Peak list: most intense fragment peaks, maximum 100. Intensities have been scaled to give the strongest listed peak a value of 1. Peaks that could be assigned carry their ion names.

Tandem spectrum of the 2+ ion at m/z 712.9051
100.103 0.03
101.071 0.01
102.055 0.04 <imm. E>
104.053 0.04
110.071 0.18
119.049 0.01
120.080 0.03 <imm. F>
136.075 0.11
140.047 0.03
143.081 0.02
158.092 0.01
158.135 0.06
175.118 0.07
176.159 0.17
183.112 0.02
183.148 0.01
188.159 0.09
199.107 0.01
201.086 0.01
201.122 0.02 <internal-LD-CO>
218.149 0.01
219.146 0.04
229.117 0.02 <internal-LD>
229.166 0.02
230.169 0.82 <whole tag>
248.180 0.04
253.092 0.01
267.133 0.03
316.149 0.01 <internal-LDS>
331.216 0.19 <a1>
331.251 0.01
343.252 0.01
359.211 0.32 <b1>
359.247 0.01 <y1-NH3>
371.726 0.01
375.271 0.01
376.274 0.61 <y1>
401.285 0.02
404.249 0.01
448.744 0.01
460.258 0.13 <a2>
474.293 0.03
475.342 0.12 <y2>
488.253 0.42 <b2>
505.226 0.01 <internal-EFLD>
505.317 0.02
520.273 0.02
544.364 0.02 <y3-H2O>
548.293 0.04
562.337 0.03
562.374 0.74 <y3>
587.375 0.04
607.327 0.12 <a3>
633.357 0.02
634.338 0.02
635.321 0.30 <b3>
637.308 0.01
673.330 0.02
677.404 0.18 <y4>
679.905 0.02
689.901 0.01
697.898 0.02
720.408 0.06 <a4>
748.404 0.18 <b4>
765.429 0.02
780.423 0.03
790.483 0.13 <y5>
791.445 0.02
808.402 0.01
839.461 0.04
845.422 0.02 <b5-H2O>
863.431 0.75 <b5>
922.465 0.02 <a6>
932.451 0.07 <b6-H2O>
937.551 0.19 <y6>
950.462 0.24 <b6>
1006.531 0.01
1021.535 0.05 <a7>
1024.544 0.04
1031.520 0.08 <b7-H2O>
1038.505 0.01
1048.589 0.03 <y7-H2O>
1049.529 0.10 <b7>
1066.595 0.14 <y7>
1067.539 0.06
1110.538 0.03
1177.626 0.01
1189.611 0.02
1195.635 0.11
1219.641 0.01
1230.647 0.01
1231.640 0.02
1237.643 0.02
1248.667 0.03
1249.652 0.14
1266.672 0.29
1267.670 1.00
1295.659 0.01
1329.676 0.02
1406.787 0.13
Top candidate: (tmt)-EEFLDSVK(tmt)
ID confidence: 99%
Close rivals: none
Formula: C59[13C]8H107N11[15N]2O20
Calculated monoisotopic mass: 1423.7964 Da
Error: -0.6 ppm
Explained intensity: 64%
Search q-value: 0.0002
Protein match: AAA+ ATPase domain-containing protein (NEMVEDRAFT_v1g87696, A7RNA9)
Residues: 290-297
Organism: Nematostella vectensis
Order not fixed by the main ion series: none

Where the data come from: Taxonomy: Nematostella vectensis. Recorded for this sample: material: decellularized mesoglea (extracellular matrix). Protease used: trypsin. The measurements were made on Q Exactive.